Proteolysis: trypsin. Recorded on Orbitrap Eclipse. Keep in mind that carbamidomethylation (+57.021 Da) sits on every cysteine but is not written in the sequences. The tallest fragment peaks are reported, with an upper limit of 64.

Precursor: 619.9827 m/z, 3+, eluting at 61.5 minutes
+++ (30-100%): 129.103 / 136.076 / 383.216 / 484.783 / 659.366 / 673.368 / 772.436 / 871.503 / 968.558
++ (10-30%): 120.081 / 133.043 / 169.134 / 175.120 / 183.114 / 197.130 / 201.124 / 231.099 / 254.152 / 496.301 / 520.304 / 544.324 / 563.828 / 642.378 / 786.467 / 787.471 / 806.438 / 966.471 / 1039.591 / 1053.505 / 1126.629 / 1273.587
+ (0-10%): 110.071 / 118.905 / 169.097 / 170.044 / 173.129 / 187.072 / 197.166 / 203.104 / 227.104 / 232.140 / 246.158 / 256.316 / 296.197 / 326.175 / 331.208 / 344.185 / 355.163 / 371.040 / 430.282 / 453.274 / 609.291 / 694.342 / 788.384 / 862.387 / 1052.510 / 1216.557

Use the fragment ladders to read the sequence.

A precursor at m/z 619.9827 with charge 3+ means a neutral mass of 1856.926 Da.

y series, read from the C-terminus, starting from water plus a proton (19.018):
y1 175.120: +156.102 = R
y2 246.158: +71.038 = A
y3 383.216: +137.058 = H
y4 496.301: +113.085 = L/I
y5 659.366: +163.065 = Y
y6 806.438: +147.072 = F
y7 966.471: +160.033 = C(+57.02)
y8 1053.505: +87.034 = S
y9 1216.557: +163.052 = Y
y10 1273.587: +57.030 = G
What is left from the last y ion to MH+: 584.35 = an unread stretch

Reading from the N-terminal end, the b series starts at a proton (1.007):
b? 642.378: +641.371 = an unread stretch
b? 1052.510: +410.132 = an unread stretch

Reading, N- to C-terminus: {584.35}GYSCFYLHAR (unresolved stretches are given as masses). Read L as L or I.

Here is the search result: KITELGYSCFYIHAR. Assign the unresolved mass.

The gap of 584.35 is KITEL, calculated 584.353.
The whole peptide comes to 1856.924 Da, against 1856.926 measured.

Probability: 99%
Fragment ions:
175.12 → y1 +R
246.16 → y2 +A
383.22 → y3 +H
496.30 → y4 +I
659.37 → y5 +Y
806.44 → y6 +F
966.47 → y7 +C
1053.51 → y8 +S
1216.56 → y9 +Y
1273.59 → y10 +G
642.38 → b6
1052.51 → b9 +YSC
326.18 → ITE-H2O internal
344.19 → ITE internal
110.07 → imm(H)
120.08 → imm(F)
133.04 → imm(C(cam))
136.08 → imm(Y)
Likely also present: LSAPVVENVVGR/2 at m/z 620.36, with b2 201.12, y2 232.14, y3 331.21, y4 430.28, y5 544.32, y6 673.37, y7 772.44, y8 871.50, y9 968.56, y10 1039.59, y11 1126.63